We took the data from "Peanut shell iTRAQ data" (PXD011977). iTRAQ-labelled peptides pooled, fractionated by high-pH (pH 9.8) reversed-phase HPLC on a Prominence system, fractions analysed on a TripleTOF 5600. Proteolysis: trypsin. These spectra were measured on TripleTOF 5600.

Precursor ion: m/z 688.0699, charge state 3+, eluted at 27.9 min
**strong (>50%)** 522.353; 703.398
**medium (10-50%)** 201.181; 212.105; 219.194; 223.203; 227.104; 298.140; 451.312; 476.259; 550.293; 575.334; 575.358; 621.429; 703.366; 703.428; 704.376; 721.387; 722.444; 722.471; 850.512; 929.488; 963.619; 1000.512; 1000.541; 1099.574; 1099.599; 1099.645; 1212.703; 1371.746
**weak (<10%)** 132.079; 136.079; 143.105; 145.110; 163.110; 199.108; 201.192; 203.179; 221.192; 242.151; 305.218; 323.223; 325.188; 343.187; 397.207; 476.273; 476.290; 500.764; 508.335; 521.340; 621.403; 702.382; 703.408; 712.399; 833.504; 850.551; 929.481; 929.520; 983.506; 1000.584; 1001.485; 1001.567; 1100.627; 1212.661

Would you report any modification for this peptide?
Yes, the peptide has an iTRAQ 8-plex tag on the N-terminus and an iTRAQ 8-plex tag on K14.

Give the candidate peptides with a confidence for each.
(+304.21)-GNVQPEAVLQTVAK(+304.21), almost certain, 99%

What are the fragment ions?
298.14 → PEA internal
325.19 → VQP internal
397.21 → PEAV internal
451.31 → y1
476.27 → b2
522.35 → y2
575.33 → b3
621.43 → y3
703.41 → b4
722.47 → y4
833.50 → y5-NH3
929.49 → b6
963.62 → y6
983.51 → b7-NH3
1000.54 → b7
1099.60 → b8
1212.70 → b9

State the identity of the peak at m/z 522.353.
The peak at m/z 522.353 is y2: the last 2 residues (AK), charge 1+.

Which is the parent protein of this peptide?
HMA domain-containing protein (Ahy_B02g059710, A0A445AH09), residues 47 to 60.